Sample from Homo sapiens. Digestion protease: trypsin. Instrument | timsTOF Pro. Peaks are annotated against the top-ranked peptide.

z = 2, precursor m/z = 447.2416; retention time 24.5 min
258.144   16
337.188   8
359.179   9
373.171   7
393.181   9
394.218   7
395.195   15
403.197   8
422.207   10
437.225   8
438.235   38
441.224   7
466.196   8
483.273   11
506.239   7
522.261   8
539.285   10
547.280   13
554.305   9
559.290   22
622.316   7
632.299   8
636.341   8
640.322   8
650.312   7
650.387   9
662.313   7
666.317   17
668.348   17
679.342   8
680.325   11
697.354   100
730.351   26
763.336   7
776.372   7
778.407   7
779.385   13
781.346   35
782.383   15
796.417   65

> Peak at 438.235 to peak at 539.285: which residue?
Gap 101.050: threonine (T), residue mass 101.048.

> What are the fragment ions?
- y3, 438.235
- y4, 539.285
- y5, 640.322
- y6, 697.354
- y7, 796.417
- y2-NH3, 258.144
- y4-NH3, 522.261
- y5-H2O, 622.316
- y6-H2O, 679.342
- y6-NH3, 680.325
- y7-H2O, 778.407
- y7-NH3, 779.385
- b4-H2O, 337.188
- b7-NH3, 730.351

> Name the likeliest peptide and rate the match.
PVGTTYQK [99%]

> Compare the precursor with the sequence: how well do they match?
m/z calculated: 447.2400. Resulting error: +3.6 ppm.

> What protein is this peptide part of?
Drebrin (DBN1, Q16643), residues 158 to 165.

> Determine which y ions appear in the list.
y3, y4, y5, y6 and y7.

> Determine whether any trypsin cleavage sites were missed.
Missed cleavages: none.